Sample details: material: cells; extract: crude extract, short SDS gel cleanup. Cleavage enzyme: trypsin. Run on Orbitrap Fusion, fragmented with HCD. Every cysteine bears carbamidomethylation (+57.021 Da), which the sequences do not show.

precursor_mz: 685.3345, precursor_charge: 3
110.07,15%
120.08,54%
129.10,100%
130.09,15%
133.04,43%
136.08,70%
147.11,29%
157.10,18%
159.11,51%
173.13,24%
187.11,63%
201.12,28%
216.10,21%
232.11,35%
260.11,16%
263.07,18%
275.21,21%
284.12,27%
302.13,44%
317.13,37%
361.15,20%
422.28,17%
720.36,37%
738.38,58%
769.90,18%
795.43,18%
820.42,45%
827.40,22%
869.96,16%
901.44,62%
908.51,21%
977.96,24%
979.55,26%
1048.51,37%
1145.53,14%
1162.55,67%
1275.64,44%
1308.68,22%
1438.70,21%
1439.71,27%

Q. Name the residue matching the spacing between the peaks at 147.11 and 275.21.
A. Gap 128.10: lysine (K), residue mass 128.09.

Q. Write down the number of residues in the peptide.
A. Peptide length = 17 residues.

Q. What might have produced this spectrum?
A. VSDVNTYLNFYSNDFKK (confidence 0.99)

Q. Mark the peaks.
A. y1-H2O 129.10, Imm-Y 136.08, y9 1162.55, b2 187.11, y7 901.44, y6 738.38, Imm-F 120.08, a2 159.11, y10 1275.64, b3 302.13, y8 1048.51, y6-H2O 720.36, y1 147.11, b3-H2O 284.12, y11 M+1 1439.71, y16(2+) 977.96, y13(2+) 827.40, y2 275.21, y11 1438.70, internal-NT 216.10, y3 422.28, y1-NH3 130.09, y9-NH3 1145.53

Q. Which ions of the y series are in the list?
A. y1, y2, y3, y6, y7, y8, y9, y10, y11, y13 and y16.

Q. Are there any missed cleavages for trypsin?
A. It contains 1, located after K16.

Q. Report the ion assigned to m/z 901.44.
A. m/z 901.44 is y7: the last 7 residues (YSNDFKK), charge 1+.

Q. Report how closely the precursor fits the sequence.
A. The deviation from the calculated m/z of 685.3337 is +1.2 ppm.